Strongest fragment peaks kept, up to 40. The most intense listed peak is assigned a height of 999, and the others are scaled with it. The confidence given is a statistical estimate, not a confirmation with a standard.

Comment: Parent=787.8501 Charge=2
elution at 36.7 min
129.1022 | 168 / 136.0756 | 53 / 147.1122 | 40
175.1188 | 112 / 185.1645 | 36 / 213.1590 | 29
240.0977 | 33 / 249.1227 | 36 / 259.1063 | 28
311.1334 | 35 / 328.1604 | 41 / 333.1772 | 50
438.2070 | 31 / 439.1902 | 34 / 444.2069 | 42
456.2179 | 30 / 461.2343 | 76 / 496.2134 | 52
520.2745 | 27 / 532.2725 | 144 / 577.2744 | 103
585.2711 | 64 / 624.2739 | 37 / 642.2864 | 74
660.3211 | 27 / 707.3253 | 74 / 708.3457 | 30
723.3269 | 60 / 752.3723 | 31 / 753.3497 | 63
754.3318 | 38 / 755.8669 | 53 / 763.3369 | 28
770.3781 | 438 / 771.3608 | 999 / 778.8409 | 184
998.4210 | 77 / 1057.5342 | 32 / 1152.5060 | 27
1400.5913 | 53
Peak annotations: 136.0756 imm. Y, 175.1188 y1, 249.1227 a2, 259.1063 b2-H2O, 577.2744 y4, 585.2711 y9++, 723.3269 y11++, 763.3369 y6, 778.8409 precursor-H2O++, 998.4210 b8, 1152.5060 y9-NH3
Best match: EFESYRADC[Carbamidomethyl]IER, fairly high, 90%
Chemical formula: C66H99N19O24S
Calculated mass: 1573.6831 Da
Mass error: +1.6 ppm
Share of listed intensity explained: 22%
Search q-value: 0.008
Protein match: Eukaryotic translation initiation factor 3 subunit B (A0A7M7GFP2)
Protein positions: 649-660
Taxon: Nasonia vitripennis
Observed mass: 1573.686 Da
Residues whose order the peaks leave open: F2-E3, S4-R6, A7-D8, C9-E11

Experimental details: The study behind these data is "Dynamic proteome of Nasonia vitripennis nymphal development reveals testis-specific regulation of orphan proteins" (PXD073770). In terms of species, the sample is from Nasonia vitripennis. Proteolysis was carried out with trypsin. Instrument = Q Exactive HF.